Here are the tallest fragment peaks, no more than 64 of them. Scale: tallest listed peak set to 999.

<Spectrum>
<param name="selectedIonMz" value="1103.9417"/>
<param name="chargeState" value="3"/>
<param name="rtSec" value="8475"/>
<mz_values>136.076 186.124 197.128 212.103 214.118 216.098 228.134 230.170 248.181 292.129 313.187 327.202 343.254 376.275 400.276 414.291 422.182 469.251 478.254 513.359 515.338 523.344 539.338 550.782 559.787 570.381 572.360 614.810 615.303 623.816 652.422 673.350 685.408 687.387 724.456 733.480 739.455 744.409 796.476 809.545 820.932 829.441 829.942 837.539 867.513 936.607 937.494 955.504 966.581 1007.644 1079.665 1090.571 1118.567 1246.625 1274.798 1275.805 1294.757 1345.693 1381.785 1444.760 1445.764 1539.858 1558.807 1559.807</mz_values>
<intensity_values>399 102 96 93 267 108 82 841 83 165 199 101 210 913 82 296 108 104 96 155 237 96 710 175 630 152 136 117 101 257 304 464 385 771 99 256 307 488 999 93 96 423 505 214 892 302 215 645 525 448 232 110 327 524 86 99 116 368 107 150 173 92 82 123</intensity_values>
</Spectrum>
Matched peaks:
376.275 → y1
539.338 → y2
652.422 → y3
739.455 → y4
796.476 → y5
867.513 → y6
966.581 → y7
1079.665 → y8
1294.757 → y10
1381.785 → y11
1539.858 → y13
343.254 → b1
414.291 → b2
515.338 → b3
572.360 → b4
687.387 → b5
744.409 → b6
955.504 → b8
1118.567 → b9
1246.625 → b10
1345.693 → b11
1444.760 → b12
1558.807 → b13
937.494 → b8-18
1090.571 → a9
186.124 → int. VN-28
212.103 → int. PN
214.118 → int. VN
216.098 → int. SQ
228.134 → int. QV
292.129 → int. YQ
313.187 → int. VVN
327.202 → int. QVV
136.076 → immonium Y
230.170 → cleaved tag
1445.764 → b12 iso1
1559.807 → b13 iso1
Assignment: [TMT6plex]-LATGDGPNYQVVNVISASSQLVAGSLYK[TMT6plex]
ID confidence: 99%
Formula: C142[13C]8H243N35[15N]2O46 | Theoretical neutral mass: 3308.8022 Da | Share of listed intensity explained: 68% | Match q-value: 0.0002 | Protein: GEO08217p1 (Dmel\CG31313, Q8SZN1) | Location: 50-77 | Taxon: Drosophila melanogaster

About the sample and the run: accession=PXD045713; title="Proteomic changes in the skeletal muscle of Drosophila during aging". The sample was obtained from Drosophila melanogaster. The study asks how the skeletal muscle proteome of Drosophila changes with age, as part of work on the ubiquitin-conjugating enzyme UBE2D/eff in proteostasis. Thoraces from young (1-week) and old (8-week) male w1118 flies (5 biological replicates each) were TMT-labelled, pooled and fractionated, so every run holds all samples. The sample: run type: fraction series; strain: w1118; material: thorax (skeletal muscle), male; mixed conditions: age 1 week and 8 weeks; fraction: 14. The protease here was trypsin. The mass spectrometer used was Orbitrap Fusion, with HCD as the fragmentation method.